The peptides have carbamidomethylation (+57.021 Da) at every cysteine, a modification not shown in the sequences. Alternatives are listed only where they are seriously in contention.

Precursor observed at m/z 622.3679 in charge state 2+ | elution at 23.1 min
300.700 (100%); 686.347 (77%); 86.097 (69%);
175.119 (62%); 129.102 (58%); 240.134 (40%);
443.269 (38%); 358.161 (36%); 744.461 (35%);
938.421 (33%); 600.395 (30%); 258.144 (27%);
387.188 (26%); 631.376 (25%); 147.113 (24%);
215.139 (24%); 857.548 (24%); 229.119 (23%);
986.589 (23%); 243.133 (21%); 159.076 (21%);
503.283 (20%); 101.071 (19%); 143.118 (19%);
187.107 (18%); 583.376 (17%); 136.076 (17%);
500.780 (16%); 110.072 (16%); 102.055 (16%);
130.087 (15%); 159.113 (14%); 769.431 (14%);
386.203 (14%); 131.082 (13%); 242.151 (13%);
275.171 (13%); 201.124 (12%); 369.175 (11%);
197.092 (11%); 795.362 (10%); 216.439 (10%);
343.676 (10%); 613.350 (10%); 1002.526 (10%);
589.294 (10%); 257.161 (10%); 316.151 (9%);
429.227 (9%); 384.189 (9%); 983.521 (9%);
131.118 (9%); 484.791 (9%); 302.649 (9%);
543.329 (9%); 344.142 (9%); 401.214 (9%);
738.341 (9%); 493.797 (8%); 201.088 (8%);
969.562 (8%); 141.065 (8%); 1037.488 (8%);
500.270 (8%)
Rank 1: ASVEILKVEQK
Match probability: 0.99
PTMs: none; Error: +2.3 ppm; Share of listed intensity explained: 43%; Cleavages seen: 8 of 10; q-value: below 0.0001; Organism: Echinococcus multilocularis; Order not shown by the fragments: A1-S2, V8-E9
Peak identities:
300.700 (100%) "unassigned"; 686.347 (77%) "unassigned"; 86.097 (69%) "immonium L/I";
175.119 (62%) "unassigned"; 129.102 (58%) "y(1)-18"; 240.134 (40%) "b(3)-18";
443.269 (38%) "unassigned"; 358.161 (36%) "unassigned"; 744.461 (35%) "y(6)";
938.421 (33%) "unassigned"; 600.395 (30%) "unassigned"; 258.144 (27%) "b(3)";
387.188 (26%) "b(4)"; 631.376 (25%) "y(5)"; 147.113 (24%) "y(1)";
215.139 (24%) "unassigned"; 857.548 (24%) "y(7)"; 229.119 (23%) "unassigned";
986.589 (23%) "y(8)"; 243.133 (21%) "unassigned"; 159.076 (21%) "b(2)";
503.283 (20%) "y(4)"; 101.071 (19%) "immonium Q"; 143.118 (19%) "unassigned";
187.107 (18%) "unassigned"; 583.376 (17%) "unassigned"; 136.076 (17%) "unassigned";
500.780 (16%) "unassigned"; 110.072 (16%) "unassigned"; 102.055 (16%) "immonium E";
130.087 (15%) "y(1)-17"; 159.113 (14%) "unassigned"; 769.431 (14%) "unassigned";
386.203 (14%) "y(3)-18"; 131.082 (13%) "a(2)"; 242.151 (13%) "unassigned";
275.171 (13%) "y(2)"; 201.124 (12%) "unassigned"; 369.175 (11%) "b(4)-18";
197.092 (11%) "unassigned"; 795.362 (10%) "unassigned"; 216.439 (10%) "unassigned";
343.676 (10%) "unassigned"; 613.350 (10%) "b(6)"; 1002.526 (10%) "unassigned";
589.294 (10%) "unassigned"; 257.161 (10%) "y(2)-18"; 316.151 (9%) "SVE internal";
429.227 (9%) "unassigned"; 384.189 (9%) "unassigned"; 983.521 (9%) "unassigned";
131.118 (9%) "unassigned"; 484.791 (9%) "y(8)-18^2+"; 302.649 (9%) "unassigned";
543.329 (9%) "y(9)^2+"; 344.142 (9%) "unassigned"; 401.214 (9%) "unassigned";
738.341 (9%) "unassigned"; 493.797 (8%) "y(8)^2+"; 201.088 (8%) "unassigned";
969.562 (8%) "b(9)"; 141.065 (8%) "b(2)-18"; 1037.488 (8%) "unassigned";
500.270 (8%) "b(5)"

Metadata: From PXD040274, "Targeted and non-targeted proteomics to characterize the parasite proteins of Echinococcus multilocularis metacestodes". The sample under study is from Echinococcus multilocularis. Recorded for this sample: material: metacestode vesicle tissue; method: nanoLC C18, Q Exactive, data-dependent label-free. The protease here was trypsin. Note that fragmentation was by HCD.